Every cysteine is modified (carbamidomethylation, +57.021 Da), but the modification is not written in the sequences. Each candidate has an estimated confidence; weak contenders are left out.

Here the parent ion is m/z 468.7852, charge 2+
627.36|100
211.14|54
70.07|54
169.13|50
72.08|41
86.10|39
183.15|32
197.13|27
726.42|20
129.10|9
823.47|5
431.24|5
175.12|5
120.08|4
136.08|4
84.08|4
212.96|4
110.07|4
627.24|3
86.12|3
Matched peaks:
70.07	Imm-P
72.08	Imm-V
86.10	Imm-L/I
169.13	internal PV-CO
175.12	y1
183.15	a2
197.13	internal PV
211.14	b2
431.24	y3
627.36	y5
726.42	y6
823.47	y7
Candidate: LPVPVQQR
Probability: 99%
Modified residues: none | Formula: C42H73N13O11 | Calculated mass: 935.5553 Da | Precursor mass error: +0.6 ppm | Intensity explained: 92% | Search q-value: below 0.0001 | Measured neutral mass: 935.556 Da | Order taken from the database: P4-V5

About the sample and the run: Species sampled: Microbacterium sp. Sample conditions: strain: HG3. Enzyme: trypsin. The data come from Q Exactive HF.